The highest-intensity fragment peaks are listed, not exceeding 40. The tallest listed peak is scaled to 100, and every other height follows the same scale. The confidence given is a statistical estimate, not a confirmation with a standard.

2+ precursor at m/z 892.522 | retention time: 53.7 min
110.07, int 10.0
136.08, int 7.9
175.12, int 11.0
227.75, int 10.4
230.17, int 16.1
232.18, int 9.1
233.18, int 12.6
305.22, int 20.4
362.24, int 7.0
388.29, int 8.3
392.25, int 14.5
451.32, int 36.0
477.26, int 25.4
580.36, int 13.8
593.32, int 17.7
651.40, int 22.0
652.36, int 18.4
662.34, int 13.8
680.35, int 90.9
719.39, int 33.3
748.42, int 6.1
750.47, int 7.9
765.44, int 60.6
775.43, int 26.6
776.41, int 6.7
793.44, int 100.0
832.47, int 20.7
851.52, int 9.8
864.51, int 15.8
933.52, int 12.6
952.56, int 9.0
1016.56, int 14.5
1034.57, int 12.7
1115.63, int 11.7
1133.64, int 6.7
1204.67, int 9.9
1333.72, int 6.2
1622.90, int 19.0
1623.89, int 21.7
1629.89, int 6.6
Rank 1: (tmtpro)-GDLELTTVAEK(tmtpro), very high, 99%
Mods: a TMTpro tag on the N-terminus and a TMTpro tag on K11
Molecular formula: C66[13C]14H136N14[15N]4O26
Calculated mass: 1783.0224 Da
Bond coverage: 9 of 10
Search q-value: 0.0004
Protein: Isoform 2 of CAP-Gly domain-containing linker protein 2 (CLIP2, Q9UDT6-2)
Residues: 457-467
Taxon: Homo sapiens
Residues the ladder does not order: L3-E4
Fragment assignments: 451.32 = y1; 719.39 = b4; 477.26 = b2; 651.40 = y3; 832.47 = b5; 305.22 = whole tag; 1016.56 = b7-H2O; 580.36 = y2; 1034.57 = b7; 933.52 = b6; 1115.63 = b8-H2O; 1204.67 = b9; 851.52 = y5; 952.56 = y6; 750.47 = y4; 362.24 = b1; 1133.64 = b8; 1333.72 = b10

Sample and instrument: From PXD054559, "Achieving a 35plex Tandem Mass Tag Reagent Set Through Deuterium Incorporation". Sample organism: Homo sapiens. Experimental condition: material: cells. Digestion: trypsin. How were the ions fragmented? By HCD.